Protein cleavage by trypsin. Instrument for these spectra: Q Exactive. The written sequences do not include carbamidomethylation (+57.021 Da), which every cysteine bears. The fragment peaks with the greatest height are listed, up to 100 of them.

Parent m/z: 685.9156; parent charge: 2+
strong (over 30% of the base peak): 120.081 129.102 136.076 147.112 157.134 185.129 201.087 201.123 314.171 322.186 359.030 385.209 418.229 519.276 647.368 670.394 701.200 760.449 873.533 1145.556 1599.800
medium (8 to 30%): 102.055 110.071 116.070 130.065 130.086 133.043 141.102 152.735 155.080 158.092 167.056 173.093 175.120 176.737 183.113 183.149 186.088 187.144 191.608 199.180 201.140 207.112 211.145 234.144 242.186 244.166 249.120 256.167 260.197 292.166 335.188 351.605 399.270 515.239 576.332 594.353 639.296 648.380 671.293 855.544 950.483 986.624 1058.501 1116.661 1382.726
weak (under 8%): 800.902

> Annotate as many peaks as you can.
- imm. E, 102.055
- y1-H2O+, 129.102
- y1-NH3+, 130.086
- y1+, 147.112
- a2+, 157.134
- b2+, 185.129
- y2+, 234.144
- b3+, 256.167
- IAE internal, 314.171
- b4+, 385.209
- y4+, 418.229
- y5+, 519.276
- y6+, 647.368
- y7+, 760.449
- y8-H2O+, 855.544
- y8+, 873.533
- y9+, 986.624

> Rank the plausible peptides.
AIAEILLKTPSSK
Estimated probability: 0.99